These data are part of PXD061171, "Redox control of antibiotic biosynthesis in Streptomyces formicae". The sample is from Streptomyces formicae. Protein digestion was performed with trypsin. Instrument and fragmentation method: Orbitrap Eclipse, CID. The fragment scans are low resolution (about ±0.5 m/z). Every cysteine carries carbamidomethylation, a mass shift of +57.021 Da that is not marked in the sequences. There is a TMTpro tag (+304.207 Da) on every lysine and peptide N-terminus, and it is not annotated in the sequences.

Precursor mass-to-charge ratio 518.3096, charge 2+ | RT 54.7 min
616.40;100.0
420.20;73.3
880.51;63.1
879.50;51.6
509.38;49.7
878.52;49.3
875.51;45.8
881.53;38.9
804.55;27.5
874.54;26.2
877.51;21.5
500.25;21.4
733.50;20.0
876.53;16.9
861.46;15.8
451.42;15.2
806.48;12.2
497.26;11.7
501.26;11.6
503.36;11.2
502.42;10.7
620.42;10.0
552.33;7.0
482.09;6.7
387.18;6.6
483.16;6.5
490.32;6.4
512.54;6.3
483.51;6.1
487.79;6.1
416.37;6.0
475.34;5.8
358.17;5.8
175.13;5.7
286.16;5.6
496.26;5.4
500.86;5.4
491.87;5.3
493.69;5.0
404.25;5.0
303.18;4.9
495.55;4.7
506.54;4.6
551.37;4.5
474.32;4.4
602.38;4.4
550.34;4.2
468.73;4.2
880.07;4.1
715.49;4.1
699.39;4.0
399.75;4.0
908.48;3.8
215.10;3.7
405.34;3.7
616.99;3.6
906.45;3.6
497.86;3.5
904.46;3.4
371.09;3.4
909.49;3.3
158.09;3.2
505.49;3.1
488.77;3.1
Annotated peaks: 175.13 = y1; 286.16 = y3-17; 303.18 = y3; 416.37 = y4; 420.20 = b1; 503.36 = y5; 509.38 = p-18(2+); 602.38 = b3-18; 616.40 = y6; 620.42 = b3; 715.49 = b4-18; 733.50 = b4; 804.55 = b5; 861.46 = b6
Top candidate: DISLAGR 99%
Molecular formula: C38[13C]7H79N11[15N]2O14 | Matched intensity: 37% | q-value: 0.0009 | Neutral mass: 1034.605 Da | Residues the ladder does not order: none